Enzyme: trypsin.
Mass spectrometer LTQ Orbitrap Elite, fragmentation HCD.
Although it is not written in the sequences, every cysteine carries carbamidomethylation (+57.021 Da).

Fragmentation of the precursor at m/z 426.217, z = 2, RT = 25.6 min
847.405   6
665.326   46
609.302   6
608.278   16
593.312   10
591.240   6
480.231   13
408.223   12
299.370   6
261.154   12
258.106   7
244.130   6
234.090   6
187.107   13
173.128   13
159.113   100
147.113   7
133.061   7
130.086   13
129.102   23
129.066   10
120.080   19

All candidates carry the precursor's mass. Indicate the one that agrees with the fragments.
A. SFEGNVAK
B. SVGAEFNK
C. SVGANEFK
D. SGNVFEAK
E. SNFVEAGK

B = SVGAEFNK. Matched b and y ions by option: 1 for A, 6 for B, 4 for C, 1 for D and 1 for E.

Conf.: confident, 99%
What each peak is: 147.113 y1+, 261.154 y2+, 408.223 y3+, 665.326 y6+, 187.107 b2+, 244.130 b3+, 129.102 y1-H2O+, 130.086 y1-NH3+, 159.113 a2+, 129.066 int GA, 120.080 imm(F)